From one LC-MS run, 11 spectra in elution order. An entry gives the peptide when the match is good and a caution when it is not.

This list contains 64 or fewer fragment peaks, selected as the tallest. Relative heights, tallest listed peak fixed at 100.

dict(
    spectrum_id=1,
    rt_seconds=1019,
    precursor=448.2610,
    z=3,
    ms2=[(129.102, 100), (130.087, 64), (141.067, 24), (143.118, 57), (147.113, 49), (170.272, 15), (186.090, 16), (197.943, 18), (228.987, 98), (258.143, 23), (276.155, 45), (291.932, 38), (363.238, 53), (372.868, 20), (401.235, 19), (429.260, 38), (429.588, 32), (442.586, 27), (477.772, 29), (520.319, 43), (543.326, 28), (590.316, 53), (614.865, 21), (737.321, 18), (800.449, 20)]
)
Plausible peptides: {"GGASK[+14.0157]KPISNIEK": 0.45, "GGASKK[+14.0157]PISNIEK": 0.45}
These differ only in where the modification sits.
Explained peaks, taking the likeliest candidate: y1-H2O (129.102); y1-NH3 (130.087); y1 (147.113); b3 (186.090); y2-H2O (258.143); y2 (276.155); prec-NH3^3 (442.586); b10^2 (477.772); b6 (543.326); y5 (590.316); y11^2 (614.865); y7 (800.449)

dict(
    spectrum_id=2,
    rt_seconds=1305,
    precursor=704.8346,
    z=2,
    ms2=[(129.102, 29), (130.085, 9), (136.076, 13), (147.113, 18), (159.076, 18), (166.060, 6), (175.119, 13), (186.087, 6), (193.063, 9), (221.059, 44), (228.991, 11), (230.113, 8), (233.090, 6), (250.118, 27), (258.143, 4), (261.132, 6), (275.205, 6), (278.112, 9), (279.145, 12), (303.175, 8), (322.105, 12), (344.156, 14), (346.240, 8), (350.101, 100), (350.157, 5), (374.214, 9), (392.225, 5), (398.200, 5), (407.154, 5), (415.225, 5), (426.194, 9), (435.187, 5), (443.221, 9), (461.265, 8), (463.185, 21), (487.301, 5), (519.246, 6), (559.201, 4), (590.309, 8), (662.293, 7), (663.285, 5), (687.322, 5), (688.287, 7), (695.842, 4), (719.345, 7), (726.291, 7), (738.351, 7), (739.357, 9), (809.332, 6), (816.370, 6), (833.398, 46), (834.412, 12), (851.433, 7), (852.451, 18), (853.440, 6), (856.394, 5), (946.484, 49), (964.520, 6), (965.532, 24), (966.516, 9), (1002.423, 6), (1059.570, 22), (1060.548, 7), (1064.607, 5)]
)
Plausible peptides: {"M[+31.9898]GEIINEEDAKK": 0.85}
Explained peaks: y1-H2O (129.102); y1-NH3 (130.085); y1 (147.113); a2 (193.063); b2 (221.059); y2 (275.205); a3 (322.105); y3 (346.240); b3 (350.101); a4 (435.187); y4 (461.265); b4 (463.185); y5 (590.309); prec-H2O^2 (695.842); y6 (719.345); y7-NH3 (816.370); y7 (833.398); y8 (946.484); y9 (1059.570)

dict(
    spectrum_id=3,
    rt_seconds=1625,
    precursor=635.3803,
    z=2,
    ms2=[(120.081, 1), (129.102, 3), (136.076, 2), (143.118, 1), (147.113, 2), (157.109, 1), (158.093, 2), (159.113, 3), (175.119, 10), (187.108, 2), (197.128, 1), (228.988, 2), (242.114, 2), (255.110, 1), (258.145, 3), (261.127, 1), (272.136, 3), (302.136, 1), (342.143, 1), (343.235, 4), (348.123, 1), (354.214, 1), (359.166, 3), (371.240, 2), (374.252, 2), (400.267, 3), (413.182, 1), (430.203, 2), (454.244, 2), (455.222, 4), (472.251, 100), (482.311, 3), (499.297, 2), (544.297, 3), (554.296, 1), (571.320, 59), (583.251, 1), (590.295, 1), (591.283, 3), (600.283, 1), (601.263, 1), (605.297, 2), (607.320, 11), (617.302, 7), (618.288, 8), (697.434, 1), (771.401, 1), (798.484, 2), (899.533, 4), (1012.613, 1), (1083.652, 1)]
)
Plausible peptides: {"SVALTTSKPPLR": 0.90}
Explained peaks: y1-H2O (157.109); y1-NH3 (158.093); a2 (159.113); y1 (175.119); b2 (187.108); b3 (258.145); y4 (482.311); y6 (697.434); y7 (798.484); y8 (899.533); y9 (1012.613); y10 (1083.652)

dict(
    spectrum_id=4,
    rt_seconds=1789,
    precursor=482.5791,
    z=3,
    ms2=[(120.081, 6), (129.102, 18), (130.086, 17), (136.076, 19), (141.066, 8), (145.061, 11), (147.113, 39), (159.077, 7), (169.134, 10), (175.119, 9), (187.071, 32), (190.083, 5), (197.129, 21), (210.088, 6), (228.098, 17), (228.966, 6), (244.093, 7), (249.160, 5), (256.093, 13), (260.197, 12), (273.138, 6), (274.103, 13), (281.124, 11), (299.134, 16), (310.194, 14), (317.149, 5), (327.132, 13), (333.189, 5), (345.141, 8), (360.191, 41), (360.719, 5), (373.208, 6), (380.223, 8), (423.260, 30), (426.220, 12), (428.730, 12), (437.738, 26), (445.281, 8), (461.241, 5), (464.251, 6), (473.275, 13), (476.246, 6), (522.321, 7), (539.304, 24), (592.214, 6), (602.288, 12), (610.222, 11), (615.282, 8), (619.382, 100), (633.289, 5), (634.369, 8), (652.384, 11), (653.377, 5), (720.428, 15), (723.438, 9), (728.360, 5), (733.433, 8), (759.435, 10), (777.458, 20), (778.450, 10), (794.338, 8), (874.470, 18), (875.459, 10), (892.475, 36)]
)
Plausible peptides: {"N[+0.9840]HQNDLAILNHR": 0.50, "NHQN[+0.9840]DLAILNHR": 0.15, "NHQ[+0.9840]NDLAILNHR": 0.05}
These differ only in where the modification sits.
Explained peaks, taking the likeliest candidate: y1 (175.119); y3 (426.220); y4 (539.304); b5-H2O (592.214); b5 (610.222); y5 (652.384); y6 (723.438); b7 (794.338)

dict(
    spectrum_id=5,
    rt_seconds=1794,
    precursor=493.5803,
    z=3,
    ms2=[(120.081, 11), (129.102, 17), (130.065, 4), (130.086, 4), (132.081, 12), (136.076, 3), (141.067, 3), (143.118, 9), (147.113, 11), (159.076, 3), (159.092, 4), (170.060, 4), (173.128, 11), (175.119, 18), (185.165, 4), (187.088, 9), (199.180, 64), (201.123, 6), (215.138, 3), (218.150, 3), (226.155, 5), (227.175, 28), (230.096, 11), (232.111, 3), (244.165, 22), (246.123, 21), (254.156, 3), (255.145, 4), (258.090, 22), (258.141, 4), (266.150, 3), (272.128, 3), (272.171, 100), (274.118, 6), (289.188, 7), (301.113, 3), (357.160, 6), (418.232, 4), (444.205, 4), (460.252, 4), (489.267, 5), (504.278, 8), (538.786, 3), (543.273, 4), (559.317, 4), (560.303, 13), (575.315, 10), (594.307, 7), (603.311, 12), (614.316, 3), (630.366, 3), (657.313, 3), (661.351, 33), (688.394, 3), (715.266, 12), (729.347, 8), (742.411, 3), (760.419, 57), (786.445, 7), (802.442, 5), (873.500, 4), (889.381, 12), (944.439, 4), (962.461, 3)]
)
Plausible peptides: {"SWEQAK[+14.0157]ADGFTPK": 0.20, "SWEQAKAD[+14.0157]GFTPK": 0.15}
These differ only in where the modification sits.
Explained peaks, taking the likeliest candidate: immonium F (120.081); y1-H2O (129.102); y1-NH3 (130.086); y1 (147.113); immonium W (159.092); y2-H2O (226.155); y2 (244.165); a2 (246.123); y5-H2O^2 (266.150); b2 (274.118); y10^2 (538.786); y11-H2O^2 (594.307); y11^2 (603.311)

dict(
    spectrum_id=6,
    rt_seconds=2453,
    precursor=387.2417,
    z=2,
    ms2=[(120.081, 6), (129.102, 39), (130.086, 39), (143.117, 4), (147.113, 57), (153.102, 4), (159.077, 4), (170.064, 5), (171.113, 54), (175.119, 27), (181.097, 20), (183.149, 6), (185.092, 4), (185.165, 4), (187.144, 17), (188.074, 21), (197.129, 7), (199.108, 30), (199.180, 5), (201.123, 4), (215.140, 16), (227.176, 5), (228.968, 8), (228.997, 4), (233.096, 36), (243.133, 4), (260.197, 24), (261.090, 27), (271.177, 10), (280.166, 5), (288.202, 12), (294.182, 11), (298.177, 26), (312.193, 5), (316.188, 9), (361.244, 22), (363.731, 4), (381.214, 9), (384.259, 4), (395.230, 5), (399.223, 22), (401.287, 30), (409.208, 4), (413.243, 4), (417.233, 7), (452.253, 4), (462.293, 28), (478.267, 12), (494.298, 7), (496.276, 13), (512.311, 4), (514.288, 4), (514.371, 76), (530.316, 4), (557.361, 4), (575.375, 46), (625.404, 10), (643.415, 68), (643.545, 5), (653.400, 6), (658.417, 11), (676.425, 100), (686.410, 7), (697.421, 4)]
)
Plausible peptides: {"PTLTTLK": 0.99}
Explained peaks: y1-H2O (129.102); y1-NH3 (130.086); y1 (147.113); a2 (171.113); b2-H2O (181.097); int. TL-CO (187.144); int. TL-H2O (197.129); b2 (199.108); int. TL (215.140); y2 (260.197); b3-H2O (294.182); int. TLT-H2O (298.177); b3 (312.193); int. TLT (316.188); y3 (361.244); b4-H2O (395.230); b4 (413.243); int. TLTT (417.233); y4 (462.293); b5-H2O (496.276); b5 (514.288); y5-H2O (557.361); y5 (575.375); y6-H2O (658.417); y6 (676.425)

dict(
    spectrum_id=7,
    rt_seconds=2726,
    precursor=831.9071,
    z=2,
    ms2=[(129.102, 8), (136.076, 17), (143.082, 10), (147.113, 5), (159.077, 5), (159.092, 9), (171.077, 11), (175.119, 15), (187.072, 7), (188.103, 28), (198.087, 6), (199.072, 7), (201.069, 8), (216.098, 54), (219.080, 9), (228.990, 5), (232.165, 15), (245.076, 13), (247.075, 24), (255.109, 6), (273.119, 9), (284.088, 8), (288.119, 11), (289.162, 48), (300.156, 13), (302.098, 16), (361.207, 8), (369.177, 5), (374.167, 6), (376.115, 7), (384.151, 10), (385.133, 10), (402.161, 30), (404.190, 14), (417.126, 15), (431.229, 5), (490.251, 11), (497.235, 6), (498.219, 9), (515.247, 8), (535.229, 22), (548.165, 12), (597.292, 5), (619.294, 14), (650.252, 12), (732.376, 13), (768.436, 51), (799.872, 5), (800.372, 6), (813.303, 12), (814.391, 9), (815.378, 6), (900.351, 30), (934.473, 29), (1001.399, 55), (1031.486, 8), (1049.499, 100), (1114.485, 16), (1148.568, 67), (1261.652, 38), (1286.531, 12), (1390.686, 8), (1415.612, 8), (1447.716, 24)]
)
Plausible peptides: {"NTGELVDTTIEEE[+14.0157]AK": 0.45}
Explained peaks: y1-H2O (129.102); y1 (147.113); int. TG (159.077); int. GE (187.072); a2 (188.103); b2-H2O (198.087); b2-NH3 (199.072); b2 (216.098); b3-H2O (255.109); b3 (273.119); int. TGE (288.119); int. GEL (300.156); y3 (361.207); a4 (374.167); b4-H2O (384.151); b4-NH3 (385.133); b4 (402.161); y4 (490.251); b5-H2O (497.235); b5-NH3 (498.219); b5 (515.247); b6-NH3 (597.292); y5 (619.294); y6 (732.376); y8 (934.473); y9-H2O (1031.486); y9 (1049.499); y10 (1148.568); y11 (1261.652); y12 (1390.686); y13 (1447.716)

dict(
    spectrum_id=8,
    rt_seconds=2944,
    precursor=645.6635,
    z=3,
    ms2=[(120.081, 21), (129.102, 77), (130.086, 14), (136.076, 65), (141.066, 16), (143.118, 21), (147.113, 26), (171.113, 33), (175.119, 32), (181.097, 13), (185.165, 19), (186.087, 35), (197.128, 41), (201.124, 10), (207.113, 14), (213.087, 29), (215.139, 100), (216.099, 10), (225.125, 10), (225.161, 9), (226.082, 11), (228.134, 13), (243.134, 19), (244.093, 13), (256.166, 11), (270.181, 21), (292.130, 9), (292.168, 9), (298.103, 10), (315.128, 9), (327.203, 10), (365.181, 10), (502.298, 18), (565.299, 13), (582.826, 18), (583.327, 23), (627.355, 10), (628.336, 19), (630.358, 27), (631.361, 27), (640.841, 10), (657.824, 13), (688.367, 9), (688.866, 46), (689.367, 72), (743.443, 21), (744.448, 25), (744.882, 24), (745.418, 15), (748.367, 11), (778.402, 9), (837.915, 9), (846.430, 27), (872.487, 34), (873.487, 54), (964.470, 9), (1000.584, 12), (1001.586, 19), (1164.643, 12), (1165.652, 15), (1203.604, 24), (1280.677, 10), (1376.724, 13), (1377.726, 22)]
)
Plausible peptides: {"IGVVAYQ[+0.9840]GSFEEHALSVK": 0.50, "LGIDADFNVMDIIEEIK": 0.10}
Another sequence also explains some of the peaks.
Explained peaks, taking the likeliest candidate: immonium F (120.081); y1-H2O (129.102); y1-NH3 (130.086); immonium Y (136.076); a2 (143.118); y1 (147.113); b2 (171.113); y4-NH3^2 (215.139); int. GVV (256.166); b3 (270.181); int. GSF (292.130); int. GVVA (327.203); y12-H2O^2 (657.824); y11 (1203.604)

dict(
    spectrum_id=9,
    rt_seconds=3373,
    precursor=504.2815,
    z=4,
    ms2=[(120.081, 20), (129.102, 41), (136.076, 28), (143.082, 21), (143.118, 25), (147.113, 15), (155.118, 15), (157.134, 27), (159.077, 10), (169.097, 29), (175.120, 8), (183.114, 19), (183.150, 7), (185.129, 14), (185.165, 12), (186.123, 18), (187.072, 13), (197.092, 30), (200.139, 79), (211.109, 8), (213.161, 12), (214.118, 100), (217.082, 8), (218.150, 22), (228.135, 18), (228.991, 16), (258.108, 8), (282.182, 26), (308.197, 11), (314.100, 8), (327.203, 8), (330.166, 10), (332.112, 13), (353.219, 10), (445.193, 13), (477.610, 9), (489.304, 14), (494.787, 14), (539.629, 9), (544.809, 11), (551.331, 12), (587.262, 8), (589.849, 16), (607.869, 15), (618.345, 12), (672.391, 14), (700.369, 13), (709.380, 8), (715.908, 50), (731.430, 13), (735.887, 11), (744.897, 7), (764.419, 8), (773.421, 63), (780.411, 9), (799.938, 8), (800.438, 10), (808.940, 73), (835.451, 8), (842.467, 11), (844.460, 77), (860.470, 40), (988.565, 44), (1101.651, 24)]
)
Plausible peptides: {"VNIAADSELIKEIEK[+14.0157]EAK": 0.75, "VNIAADSELIKEIEKE[+14.0157]AK": 0.10}
These differ only in where the modification sits.
Explained peaks, taking the likeliest candidate: y1-H2O (129.102); int. AA (143.082); y1 (147.113); int. IA-CO (157.134); int. AD-CO (159.077); int. IA (185.129); a2 (186.123); int. AD (187.072); b2-NH3 (197.092); y2-H2O (200.139); b2 (214.118); int. SE (217.082); y2 (218.150); int. NI (228.135); int. AAD (258.108); int. DSE-H2O (314.100); b3 (327.203); y3-NH3 (330.166); int. DSE (332.112); int. DSEL (445.193); y12^3 (477.610); y4 (489.304); y8^2 (494.787); y14^3 (539.629); y9^2 (551.331); y10^2 (607.869); y5 (618.345); y11^2 (672.391); y12^2 (715.908); y6 (731.430); y13-H2O^2 (764.419); y13^2 (773.421); y14-H2O^2 (799.938); y14-H2O^2+i (800.438); y14^2 (808.940); y15-H2O^2 (835.451); y7-H2O (842.467); y15^2 (844.460); y7 (860.470); y8 (988.565); y9 (1101.651)

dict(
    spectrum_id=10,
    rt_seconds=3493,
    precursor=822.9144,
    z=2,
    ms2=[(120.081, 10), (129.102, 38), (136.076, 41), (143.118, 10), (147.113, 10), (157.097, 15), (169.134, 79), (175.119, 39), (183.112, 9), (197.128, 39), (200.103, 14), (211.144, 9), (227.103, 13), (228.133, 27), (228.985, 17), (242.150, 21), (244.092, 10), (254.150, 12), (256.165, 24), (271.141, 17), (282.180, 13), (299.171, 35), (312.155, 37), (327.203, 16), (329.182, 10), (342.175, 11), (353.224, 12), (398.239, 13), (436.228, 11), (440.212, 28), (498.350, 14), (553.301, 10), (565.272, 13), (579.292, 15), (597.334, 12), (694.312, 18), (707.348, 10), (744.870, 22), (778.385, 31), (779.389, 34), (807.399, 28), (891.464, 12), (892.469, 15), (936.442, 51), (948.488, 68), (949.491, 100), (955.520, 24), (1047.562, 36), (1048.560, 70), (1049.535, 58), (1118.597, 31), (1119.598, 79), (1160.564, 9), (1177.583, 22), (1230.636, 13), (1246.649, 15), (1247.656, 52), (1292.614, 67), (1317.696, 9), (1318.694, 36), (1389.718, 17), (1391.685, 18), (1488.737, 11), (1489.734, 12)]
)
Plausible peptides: no reliable match

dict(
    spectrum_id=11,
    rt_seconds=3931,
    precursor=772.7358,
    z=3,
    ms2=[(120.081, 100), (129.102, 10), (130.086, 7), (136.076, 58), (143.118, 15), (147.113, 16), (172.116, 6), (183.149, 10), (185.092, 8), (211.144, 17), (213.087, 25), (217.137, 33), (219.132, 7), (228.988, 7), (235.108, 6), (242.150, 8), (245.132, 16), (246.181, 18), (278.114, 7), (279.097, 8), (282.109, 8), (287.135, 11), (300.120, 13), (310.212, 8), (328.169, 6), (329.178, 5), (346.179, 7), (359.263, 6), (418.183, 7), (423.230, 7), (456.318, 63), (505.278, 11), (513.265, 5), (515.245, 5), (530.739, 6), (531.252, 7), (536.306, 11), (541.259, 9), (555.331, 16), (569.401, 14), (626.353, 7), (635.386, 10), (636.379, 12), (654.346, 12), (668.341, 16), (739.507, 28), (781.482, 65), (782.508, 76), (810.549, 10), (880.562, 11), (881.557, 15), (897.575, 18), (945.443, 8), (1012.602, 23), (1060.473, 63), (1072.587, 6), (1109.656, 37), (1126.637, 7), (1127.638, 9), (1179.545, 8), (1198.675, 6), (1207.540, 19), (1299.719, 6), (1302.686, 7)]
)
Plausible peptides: {"FSK[+14.0157]GAYNYDFPDSAGLLPLVK": 0.85}
Explained peaks: immonium F (120.081); y1-H2O (129.102); y1-NH3 (130.086); immonium Y (136.076); y1 (147.113); int. LP-CO (183.149); int. PD-CO (185.092); int. LP (211.144); int. PD (213.087); b2 (235.108); int. AGL (242.150); y2 (246.181); int. YN (278.114); int. YD (279.097); int. PDS-H2O (282.109); int. PDS (300.120); int. PLV (310.212); y3 (359.263); y4 (456.318); b5 (505.278); b9^2 (530.739); int. PDSAGL (541.259); y11^2 (555.331); y5 (569.401); b6 (668.341); y7 (739.507); y8 (810.549); y9 (897.575); b8 (945.443); y10 (1012.602); b9 (1060.473); y11 (1109.656); a10 (1179.545); b10 (1207.540)

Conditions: The sample: organism: Metallosphaera javensis; material: whole cells; treatment: none (host monoculture). Protein digestion was performed with trypsin. Instrument used: Orbitrap Exploris 480. Fragmentation used: HCD.